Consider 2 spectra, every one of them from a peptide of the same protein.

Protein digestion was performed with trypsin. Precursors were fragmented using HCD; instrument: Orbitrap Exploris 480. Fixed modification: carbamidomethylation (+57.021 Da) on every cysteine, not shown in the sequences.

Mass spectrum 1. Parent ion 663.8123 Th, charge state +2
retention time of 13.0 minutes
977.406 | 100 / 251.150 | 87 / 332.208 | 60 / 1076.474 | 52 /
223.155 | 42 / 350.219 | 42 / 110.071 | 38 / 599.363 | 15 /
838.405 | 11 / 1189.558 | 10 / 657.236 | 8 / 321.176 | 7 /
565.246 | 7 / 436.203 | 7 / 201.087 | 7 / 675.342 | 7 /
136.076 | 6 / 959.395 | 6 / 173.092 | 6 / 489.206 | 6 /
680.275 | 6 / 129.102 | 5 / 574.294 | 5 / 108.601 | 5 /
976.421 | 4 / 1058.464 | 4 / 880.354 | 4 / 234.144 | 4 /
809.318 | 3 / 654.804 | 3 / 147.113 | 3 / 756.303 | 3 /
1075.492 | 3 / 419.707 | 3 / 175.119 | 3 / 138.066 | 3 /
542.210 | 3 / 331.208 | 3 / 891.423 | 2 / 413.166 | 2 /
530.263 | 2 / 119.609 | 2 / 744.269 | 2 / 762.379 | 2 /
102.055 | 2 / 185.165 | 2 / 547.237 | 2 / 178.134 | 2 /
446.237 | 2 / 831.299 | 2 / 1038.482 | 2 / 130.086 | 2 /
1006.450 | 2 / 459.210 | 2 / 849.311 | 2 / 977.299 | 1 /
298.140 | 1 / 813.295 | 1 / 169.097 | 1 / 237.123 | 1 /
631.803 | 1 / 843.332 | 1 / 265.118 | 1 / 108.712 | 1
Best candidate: HLVPAEDEN(deam)SSK (prob. 99%)
Assigned peaks: 977.406 -> y9, 251.150 -> b2, 332.208 -> b3-H2O, 1076.474 -> y10, 223.155 -> a2, 350.219 -> b3, 110.071 -> immonium H, 1189.558 -> y11, 657.236 -> int(PAEDEN(deam)), 321.176 -> y3, 565.246 -> y5, 436.203 -> y4, 201.087 -> int(AE), 959.395 -> y9-H2O, 173.092 -> int(AE-CO), 489.206 -> y9++, 680.275 -> y6, 129.102 -> y1-H2O, 1058.464 -> y10-H2O, 880.354 -> y8, 234.144 -> y2, 809.318 -> y7, 654.804 -> p-H2O++, 147.113 -> y1, 542.210 -> int(PAEDE), 891.423 -> b8, 413.166 -> int(PAED), 762.379 -> b7, 102.055 -> immonium E, 130.086 -> y1-NH3, 1006.450 -> b9, 298.140 -> int(PAE), 169.097 -> int(PA)

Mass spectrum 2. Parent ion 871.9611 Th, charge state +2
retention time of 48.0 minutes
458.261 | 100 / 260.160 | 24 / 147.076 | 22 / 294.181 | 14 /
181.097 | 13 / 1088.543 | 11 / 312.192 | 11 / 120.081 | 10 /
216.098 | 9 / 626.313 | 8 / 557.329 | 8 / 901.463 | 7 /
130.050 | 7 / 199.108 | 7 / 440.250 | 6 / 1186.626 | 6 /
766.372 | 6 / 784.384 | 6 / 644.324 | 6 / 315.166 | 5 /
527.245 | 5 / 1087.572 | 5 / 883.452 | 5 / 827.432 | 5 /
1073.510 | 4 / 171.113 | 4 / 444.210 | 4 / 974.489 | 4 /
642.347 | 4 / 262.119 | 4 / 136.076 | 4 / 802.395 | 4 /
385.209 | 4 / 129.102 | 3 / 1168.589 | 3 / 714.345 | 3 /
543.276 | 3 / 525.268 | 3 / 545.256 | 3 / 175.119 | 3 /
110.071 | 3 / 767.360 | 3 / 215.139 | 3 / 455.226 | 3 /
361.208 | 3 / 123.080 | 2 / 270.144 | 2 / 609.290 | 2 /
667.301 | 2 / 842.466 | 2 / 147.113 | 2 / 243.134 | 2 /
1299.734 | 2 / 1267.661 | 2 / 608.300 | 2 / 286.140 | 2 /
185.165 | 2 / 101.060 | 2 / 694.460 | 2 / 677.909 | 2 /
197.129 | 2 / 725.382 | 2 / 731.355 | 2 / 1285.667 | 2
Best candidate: TNVETVSAVGDLVPTLQ (prob. 99%)
Assigned peaks: 458.261 -> y4, 260.160 -> y2, 147.076 -> y1, 294.181 -> int(PTL-H2O), 181.097 -> int(PT-H2O), 312.192 -> int(PTL), 216.098 -> b2, 626.313 -> b6-H2O, 557.329 -> y5, 901.463 -> b9, 130.050 -> y1-NH3, 199.108 -> int(PT), 440.250 -> y4-H2O, 784.384 -> b8-H2O, 644.324 -> b6, 315.166 -> b3, 527.245 -> b5-H2O, 883.452 -> b9-H2O, 1073.510 -> b11, 171.113 -> int(AV), 444.210 -> b4, 802.395 -> b8, 385.209 -> int(VGDL), 1168.589 -> b12-H2O, 545.256 -> b5, 215.139 -> int(TL), 361.208 -> y3, 842.466 -> y8, 243.134 -> y2-NH3, 1267.661 -> b13-H2O, 286.140 -> int(GDL), 197.129 -> int(VP), 731.355 -> b7, 1285.667 -> b13

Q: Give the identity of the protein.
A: Dihydrolipoyl dehydrogenase (lpdA, D6AXU6, Streptomyces albidoflavus).

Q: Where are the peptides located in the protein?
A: HLVPAEDENSSK (206-217), TNVETVSAVGDLVPTLQ (296-312).

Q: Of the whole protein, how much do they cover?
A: 29 of 462 residues covered (6%).